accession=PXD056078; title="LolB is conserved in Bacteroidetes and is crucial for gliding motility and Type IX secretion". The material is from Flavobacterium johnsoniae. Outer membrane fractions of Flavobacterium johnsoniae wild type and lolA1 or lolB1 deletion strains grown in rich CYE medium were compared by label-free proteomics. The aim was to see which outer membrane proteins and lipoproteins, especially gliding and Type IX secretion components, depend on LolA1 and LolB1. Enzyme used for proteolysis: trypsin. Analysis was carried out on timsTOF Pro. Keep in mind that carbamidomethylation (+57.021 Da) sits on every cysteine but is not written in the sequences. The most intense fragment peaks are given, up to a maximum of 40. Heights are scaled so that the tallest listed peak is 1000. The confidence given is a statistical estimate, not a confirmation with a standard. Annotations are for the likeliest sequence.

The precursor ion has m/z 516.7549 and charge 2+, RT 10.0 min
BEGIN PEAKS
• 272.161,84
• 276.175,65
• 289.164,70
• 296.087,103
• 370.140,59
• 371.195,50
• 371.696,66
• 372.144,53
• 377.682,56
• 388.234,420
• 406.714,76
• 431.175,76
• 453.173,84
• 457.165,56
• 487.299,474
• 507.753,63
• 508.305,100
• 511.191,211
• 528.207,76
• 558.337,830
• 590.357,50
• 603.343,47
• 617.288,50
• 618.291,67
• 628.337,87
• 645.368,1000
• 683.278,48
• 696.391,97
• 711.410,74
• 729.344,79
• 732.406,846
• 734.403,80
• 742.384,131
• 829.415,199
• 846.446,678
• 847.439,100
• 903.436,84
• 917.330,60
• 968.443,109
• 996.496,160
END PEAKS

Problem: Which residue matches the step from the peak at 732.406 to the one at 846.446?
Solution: Difference 114.040, in line with asparagine (N) (residue mass 114.043).

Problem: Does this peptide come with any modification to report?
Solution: No, none to report.

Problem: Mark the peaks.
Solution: 289.164: y(2); 388.234: y(3); 487.299: y(4); 558.337: y(5); 645.368: y(6); 732.406: y(7); 846.446: y(8); 628.337: y(6)-NH3; 829.415: y(8)-NH3; 370.140: b(4)-H2O; 457.165: b(5)-H2O; 528.207: b(6)-H2O; 507.753: precursor-H2O(2+)

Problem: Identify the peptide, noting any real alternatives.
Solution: GENSSAVVNR
Confidence in the match: confident

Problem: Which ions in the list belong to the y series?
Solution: y2, y3, y4, y5, y6, y7 and y8.

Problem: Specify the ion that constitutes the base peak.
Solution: The peak at m/z 645.368 comes from y(6), that is, the last 6 residues (SAVVNR), charge 1+.

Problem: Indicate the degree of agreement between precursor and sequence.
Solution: Error -4.2 ppm vs. calculated m/z 516.7571.

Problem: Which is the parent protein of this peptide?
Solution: Cobalt-zinc-cadmium resistance protein CzcA (SAMN05444388_104237, A0A1M5MNE7), residues 297 to 306.